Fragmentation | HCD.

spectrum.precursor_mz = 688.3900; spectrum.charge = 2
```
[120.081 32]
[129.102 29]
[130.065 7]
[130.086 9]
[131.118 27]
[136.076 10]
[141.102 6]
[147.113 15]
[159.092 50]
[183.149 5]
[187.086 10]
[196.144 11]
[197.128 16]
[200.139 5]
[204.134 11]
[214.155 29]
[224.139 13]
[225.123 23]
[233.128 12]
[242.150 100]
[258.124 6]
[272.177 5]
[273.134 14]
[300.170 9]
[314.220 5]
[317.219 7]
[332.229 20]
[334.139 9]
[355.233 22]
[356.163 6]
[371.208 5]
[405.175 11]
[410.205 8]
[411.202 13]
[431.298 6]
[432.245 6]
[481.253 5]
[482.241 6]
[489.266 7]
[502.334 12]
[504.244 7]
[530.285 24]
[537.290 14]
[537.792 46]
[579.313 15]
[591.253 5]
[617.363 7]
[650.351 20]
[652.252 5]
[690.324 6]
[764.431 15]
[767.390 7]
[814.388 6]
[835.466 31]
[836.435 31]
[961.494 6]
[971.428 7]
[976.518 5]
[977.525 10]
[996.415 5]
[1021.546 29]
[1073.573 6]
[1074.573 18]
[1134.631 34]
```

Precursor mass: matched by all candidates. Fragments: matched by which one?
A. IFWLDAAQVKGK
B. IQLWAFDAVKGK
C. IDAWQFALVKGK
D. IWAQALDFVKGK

Result: B, IQLWAFDAVKGK. Ion matches (b and y): 4 for A, 12 for B, 4 for C and 6 for D.

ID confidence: very high
Assigned peaks:
F immonium	120.081
y1-H2O	129.102
y1-NH3	130.086
y1	147.113
W immonium	159.092
y2	204.134
a2	214.155
b2-H2O	224.139
b2-NH3	225.123
b2	242.150
int WA	258.124
int LW-CO	272.177
int LW	300.170
y3-H2O	314.220
y3	332.229
int AFD	334.139
b3	355.233
int LWA	371.208
int AFDA	405.175
y4	431.298
y5	502.334
y6	617.363
y7	764.431
y8	835.466
y9	1021.546
y10	1134.631